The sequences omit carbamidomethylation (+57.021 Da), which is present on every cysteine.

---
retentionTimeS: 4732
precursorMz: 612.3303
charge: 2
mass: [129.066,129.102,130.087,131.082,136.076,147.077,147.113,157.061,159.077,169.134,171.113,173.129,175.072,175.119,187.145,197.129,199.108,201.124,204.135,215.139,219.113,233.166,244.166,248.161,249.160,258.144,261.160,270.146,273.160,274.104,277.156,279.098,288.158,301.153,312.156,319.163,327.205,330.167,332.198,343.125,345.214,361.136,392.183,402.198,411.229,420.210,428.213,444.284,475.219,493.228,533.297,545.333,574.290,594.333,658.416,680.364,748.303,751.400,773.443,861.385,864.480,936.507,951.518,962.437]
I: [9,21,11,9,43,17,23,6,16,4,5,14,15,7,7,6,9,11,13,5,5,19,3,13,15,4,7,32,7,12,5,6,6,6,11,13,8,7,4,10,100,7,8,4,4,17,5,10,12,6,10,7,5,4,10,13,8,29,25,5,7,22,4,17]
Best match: SSLYDLTVPTK (99%)
Chemical formula: C55H90N12O19 | Explained intensity: 62% | Backbone bonds with an ion: 9 of 10 | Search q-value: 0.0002 | Protein match: Cubilin (A0A8R2R269) | Position in protein: 3442-3452 | Organism: Bombyx mori | Measured neutral mass: 1222.646 Da | Residues whose order the peaks leave open: none
Assigned peaks:
mz,ion
147.113,y1
248.161,y2
345.214,y3
444.284,y4
545.333,y5
658.416,y6
773.443,y7
936.507,y8
175.072,b2
288.158,b3
129.102,y1-H2O
130.087,y1-NH3
327.205,y3-H2O
157.061,b2-H2O
270.146,b3-H2O
147.077,a2
169.134,int(VP-CO)
171.113,int(PT-CO)
173.129,int(SL-CO)
187.145,int(LT-CO)
197.129,int(VP)
199.108,int(PT)
201.124,int(SL)
215.139,int(LT)
249.160,int(LY-CO)
277.156,int(LY)
279.098,int(YD)
312.156,int(DLT-H2O)
330.167,int(DLT)
392.183,int(LYD)
493.228,int(YDLT)
136.076,Y immonium

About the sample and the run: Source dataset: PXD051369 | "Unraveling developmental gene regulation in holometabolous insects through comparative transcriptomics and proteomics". Species of origin: Bombyx mori. Recorded for this sample: material: whole animal; time: pupa, day 3 post-pupation; stage: pupa. The digesting enzyme was trypsin. Instrument used: Orbitrap Exploris 480. Fragmentation used: HCD.